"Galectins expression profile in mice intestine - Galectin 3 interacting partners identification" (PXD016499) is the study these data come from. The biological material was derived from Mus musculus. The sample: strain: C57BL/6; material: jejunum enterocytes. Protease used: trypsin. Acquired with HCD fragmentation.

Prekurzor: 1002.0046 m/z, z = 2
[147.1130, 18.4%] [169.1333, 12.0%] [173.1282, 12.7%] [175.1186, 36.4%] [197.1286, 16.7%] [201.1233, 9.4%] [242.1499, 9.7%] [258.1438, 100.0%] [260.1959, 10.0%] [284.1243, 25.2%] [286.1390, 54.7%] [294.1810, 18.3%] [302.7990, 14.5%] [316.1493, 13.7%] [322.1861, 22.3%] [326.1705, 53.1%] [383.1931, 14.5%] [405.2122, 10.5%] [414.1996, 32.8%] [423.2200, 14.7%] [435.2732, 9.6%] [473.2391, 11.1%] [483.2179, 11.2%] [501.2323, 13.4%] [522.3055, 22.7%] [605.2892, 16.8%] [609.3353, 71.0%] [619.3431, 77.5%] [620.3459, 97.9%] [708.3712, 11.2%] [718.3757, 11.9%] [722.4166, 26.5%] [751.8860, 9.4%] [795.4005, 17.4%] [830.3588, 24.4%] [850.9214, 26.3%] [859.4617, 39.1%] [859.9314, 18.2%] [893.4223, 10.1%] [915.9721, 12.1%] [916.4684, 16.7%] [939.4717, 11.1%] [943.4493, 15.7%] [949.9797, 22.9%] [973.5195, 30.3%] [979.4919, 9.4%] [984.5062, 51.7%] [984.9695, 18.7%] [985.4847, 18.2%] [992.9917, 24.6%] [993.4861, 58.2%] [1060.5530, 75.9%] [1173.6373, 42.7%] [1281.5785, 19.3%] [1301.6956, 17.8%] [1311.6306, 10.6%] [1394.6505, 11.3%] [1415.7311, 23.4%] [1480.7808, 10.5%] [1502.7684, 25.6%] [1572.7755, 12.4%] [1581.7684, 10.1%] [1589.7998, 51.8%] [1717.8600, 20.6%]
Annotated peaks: {"int. LS-CO": 173.1282, "y(1)": 175.1186, "int. LS": 201.1233, "int. LQ": 242.1499, "a(2)": 258.1438, "b(2)": 286.1390, "y(2)": 322.1861, "b(3)": 414.1996, "y(3)": 435.2732, "b(4)-H2O": 483.2179, "b(4)": 501.2323, "y(4)": 522.3055, "y(5)": 609.3353, "y(12)(2+)": 708.3712, "y(6)": 722.4166, "y(13)(2+)": 751.8860, "y(14)(2+)": 795.4005, "b(7)": 830.3588, "y(15)-NH3(2+)": 850.9214, "y(16)(2+)": 915.9721, "y(16)(2+) 13C": 916.4684, "b(8)": 943.4493, "y(8)": 973.5195, "prec-H2O(2+)": 992.9917, "prec-NH3(2+)": 993.4861, "y(9)": 1060.5530, "y(10)": 1173.6373, "b(11)": 1281.5785, "y(11)": 1301.6956, "b(12)": 1394.6505, "y(12)": 1415.7311, "y(13)": 1502.7684, "y(14)-NH3": 1572.7755, "y(14)": 1589.7998, "y(15)": 1717.8600}
Top candidate: [Carbamidomethyl]-DLQSSNQLSNHISSLFR (medium) / D[Carbamidomethyl]LQSSNQLSNHISSLFR (very low)
Measured neutral mass: 2001.995 Da